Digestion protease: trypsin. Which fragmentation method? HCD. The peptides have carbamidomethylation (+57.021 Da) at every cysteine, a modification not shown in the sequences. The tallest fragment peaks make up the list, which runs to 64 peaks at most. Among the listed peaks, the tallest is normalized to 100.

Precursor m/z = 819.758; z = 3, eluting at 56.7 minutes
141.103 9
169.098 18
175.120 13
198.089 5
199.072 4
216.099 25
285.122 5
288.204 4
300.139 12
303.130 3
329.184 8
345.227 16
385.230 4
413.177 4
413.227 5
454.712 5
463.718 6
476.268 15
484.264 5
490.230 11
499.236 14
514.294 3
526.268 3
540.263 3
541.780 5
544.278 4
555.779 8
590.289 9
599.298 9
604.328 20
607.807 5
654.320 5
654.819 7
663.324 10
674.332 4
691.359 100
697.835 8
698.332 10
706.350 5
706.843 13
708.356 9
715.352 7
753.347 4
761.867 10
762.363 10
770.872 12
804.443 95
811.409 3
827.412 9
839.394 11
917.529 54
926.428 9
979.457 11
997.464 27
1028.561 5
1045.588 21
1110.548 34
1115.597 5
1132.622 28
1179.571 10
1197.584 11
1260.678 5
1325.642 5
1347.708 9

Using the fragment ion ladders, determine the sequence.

With m/z 819.758 and charge 3+, the precursor has a neutral mass of 2456.252 Da.

The y ions, taken from the C-terminus, build up from water plus a proton (19.018):
y1 175.120: +156.102 = R
y2 288.204: +113.084 = L/I
y3 345.227: +57.023 = G
y4 476.268: +131.041 = M
y5 604.328: +128.060 = Q
y6 691.359: +87.031 = S
y7 804.443: +113.084 = L/I
y8 917.529: +113.086 = L/I
y9 1045.588: +128.059 = Q
y10 1132.622: +87.034 = S
y11 1260.678: +128.056 = Q
y12 1347.708: +87.030 = S
Going from the last y ion to the whole peptide (MH+): 1109.55 = residues left unassigned

b series, reading in from the N-terminus, initial value a proton (1.007):
b2 169.098: +168.091 = a gap consistent with A + P
b3 300.139: +131.041 = M
b4 413.227: +113.088 = L/I
b5 484.264: +71.037 = A
b7 708.356: +224.092 = a gap consistent with H + S
b8 839.394: +131.038 = M
b9 926.428: +87.034 = S
b10 997.464: +71.036 = A
b11 1110.548: +113.084 = L/I
b12 1197.584: +87.036 = S
b13 1325.642: +128.058 = Q

From these steps alone: [gap 168.091]MLA[gap 224.092]MSALSQSQLLSQMGLR. I and L are not distinguished.

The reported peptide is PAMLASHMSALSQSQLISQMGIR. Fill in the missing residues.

The gap of 168.091 is PA, calculated 168.090.
The gap of 224.092 is SH, calculated 224.091.
The peptide's calculated mass is 2456.234 Da.

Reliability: 99%
Peak labels:
m/z 175.120: y1
m/z 288.204: y2
m/z 345.227: y3
m/z 476.268: y4
m/z 604.328: y5
m/z 691.359: y6
m/z 804.443: y7
m/z 917.529: y8
m/z 1045.588: y9
m/z 1132.622: y10
m/z 1260.678: y11
m/z 1347.708: y12
m/z 169.098: b2
m/z 300.139: b3
m/z 413.227: b4
m/z 484.264: b5
m/z 708.356: b7
m/z 839.394: b8
m/z 926.428: b9
m/z 463.718: b9^2
m/z 997.464: b10
m/z 499.236: b10^2
m/z 1110.548: b11
m/z 555.779: b11^2
m/z 1197.584: b12
m/z 599.298: b12^2
m/z 1325.642: b13
m/z 663.324: b13^2
m/z 706.843: b14^2
m/z 770.872: b15^2
m/z 827.412: b16^2
m/z 674.332: y6-NH3
m/z 1028.561: y9-NH3
m/z 514.294: y9-H2O^2
m/z 1115.597: y10-NH3
m/z 454.712: b9-H2O^2
m/z 979.457: b10-H2O
m/z 490.230: b10-H2O^2
m/z 1179.571: b12-H2O
m/z 590.289: b12-H2O^2
m/z 654.320: b13-H2O^2
m/z 697.835: b14-H2O^2
m/z 698.332: b14-NH3^2
m/z 761.867: b15-H2O^2
m/z 762.363: b15-NH3^2
m/z 141.103: a2
m/z 385.230: a4
m/z 198.089: internal SQ-H2O
m/z 216.099: internal SQ
m/z 285.122: internal SQS-H2O
m/z 303.130: internal SQS
m/z 329.184: internal LSQ
m/z 654.819: b13-H2O^2+i